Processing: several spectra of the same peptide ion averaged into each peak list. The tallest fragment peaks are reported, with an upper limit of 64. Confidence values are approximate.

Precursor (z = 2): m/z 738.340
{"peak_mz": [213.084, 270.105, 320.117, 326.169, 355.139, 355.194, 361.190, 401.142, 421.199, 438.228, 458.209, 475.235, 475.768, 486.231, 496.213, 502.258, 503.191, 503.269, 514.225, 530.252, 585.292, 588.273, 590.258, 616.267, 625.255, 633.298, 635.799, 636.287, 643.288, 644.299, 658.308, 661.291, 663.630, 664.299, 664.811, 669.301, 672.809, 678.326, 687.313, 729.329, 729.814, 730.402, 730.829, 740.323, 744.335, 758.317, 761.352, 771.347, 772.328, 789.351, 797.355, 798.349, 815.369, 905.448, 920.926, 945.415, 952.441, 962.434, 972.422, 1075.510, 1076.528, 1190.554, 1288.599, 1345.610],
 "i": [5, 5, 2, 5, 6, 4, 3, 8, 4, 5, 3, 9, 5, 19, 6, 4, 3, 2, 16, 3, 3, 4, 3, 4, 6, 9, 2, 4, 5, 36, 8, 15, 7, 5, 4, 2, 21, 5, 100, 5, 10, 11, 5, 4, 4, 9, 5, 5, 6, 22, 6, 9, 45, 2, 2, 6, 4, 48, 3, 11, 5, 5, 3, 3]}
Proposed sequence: MGPDLFQPDNWR - high, 99%
Mods: none | Molecular formula: C66H94N18O19S | Theoretical neutral mass: 1474.6663 Da
Peaks accounted for: 213.084 [PD internal], 270.105 [GPD internal], 326.169 [PDL internal], 361.190 [y_2], 401.142 [b_4], 458.209 [y_3-NH3], 475.235 [y_3], 486.231 [a_5], 496.213 [b_5-H2O], 514.225 [b_5], 590.258 [y_4], 633.298 [a_6], 643.288 [b_6-H2O], 644.299 [y_10^2], 661.291 [b_6], 664.299 [y_11-NH3^2], 664.811 [y_11-NH3^2 isotope], 669.301 [y_5-H2O], 672.809 [y_11^2], 687.313 [y_5], 729.329 [p-H2O^2], 729.814 [p-NH3^2], 761.352 [a_7], 771.347 [b_7-H2O], 772.328 [b_7-NH3], 789.351 [b_7], 797.355 [y_6-H2O], 798.349 [y_6-NH3], 815.369 [y_6], 945.415 [y_7-NH3], 962.434 [y_7], 1075.510 [y_8], 1076.528 [y_8 isotope], 1190.554 [y_9]

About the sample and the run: This sample is of Zea mays origin. Tandem mass spectra were obtained by CID.